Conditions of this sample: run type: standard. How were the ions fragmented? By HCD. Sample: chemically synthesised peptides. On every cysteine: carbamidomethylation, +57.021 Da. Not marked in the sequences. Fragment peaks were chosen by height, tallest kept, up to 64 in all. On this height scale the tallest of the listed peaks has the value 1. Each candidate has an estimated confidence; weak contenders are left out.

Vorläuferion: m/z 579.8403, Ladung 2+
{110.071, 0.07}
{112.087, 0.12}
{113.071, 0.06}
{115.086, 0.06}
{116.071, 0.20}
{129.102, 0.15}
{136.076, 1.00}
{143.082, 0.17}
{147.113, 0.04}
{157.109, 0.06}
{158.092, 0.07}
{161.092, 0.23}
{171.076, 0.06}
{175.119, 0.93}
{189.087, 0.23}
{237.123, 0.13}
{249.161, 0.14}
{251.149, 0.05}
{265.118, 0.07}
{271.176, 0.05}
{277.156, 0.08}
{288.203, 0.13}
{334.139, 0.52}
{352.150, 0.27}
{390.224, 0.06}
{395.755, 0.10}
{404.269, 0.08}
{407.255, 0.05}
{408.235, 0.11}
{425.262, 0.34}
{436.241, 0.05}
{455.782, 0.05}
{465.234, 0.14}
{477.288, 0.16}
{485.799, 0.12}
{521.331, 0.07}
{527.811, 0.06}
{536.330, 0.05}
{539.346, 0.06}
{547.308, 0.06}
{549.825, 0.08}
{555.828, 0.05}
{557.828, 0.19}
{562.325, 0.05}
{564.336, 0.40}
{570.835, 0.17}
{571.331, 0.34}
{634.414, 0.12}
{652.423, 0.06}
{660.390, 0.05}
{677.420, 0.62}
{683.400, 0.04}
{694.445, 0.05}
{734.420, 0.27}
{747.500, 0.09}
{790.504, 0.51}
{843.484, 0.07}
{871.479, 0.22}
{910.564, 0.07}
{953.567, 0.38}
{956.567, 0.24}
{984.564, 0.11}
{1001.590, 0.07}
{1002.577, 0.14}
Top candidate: STYLIRHLR 0.99
Mods: none
Formula: C52H87N17O13
Calculated mass: 1157.6669 Da
Precursor error: -0.8 ppm
Share of listed intensity explained: 82%
Precursor neutral mass: 1157.666 Da
Fragment matches: 136.076 (immonium Y); 175.119 (y1); 677.420 (y5-NH3); 334.139 (b3-H2O); 790.504 (y6-NH3); 564.336 (y4-NH3); 953.567 (y7-NH3); 571.331 (prec-NH3(2+)); 425.262 (y3); 734.420 (b6); 352.150 (b3); 956.567 (a8); 189.087 (b2); 161.092 (a2); 871.479 (b7); 570.835 (prec-H2O(2+)); 477.288 (y7-NH3(2+)); 465.234 (b4); 249.161 (internal YL-CO); 237.123 (internal TY-CO); 288.203 (y2); 485.799 (y7(2+)); 112.087 (immonium R-NH3); 984.564 (b8); 408.235 (y3-NH3); 395.755 (y6-NH3(2+)); 404.269 (y6(2+)); 277.156 (internal YL); 158.092 (y1-NH3); 843.484 (a7); 265.118 (internal TY); 110.071 (immonium H); 171.076 (b2-H2O); 527.811 (y8-NH3(2+)); 157.109 (y1-H2O); 536.330 (y8(2+)); 436.241 (b7(2+)); 407.255 (y3-H2O); 251.149 (internal HL); 271.176 (y2-NH3); 694.445 (y5)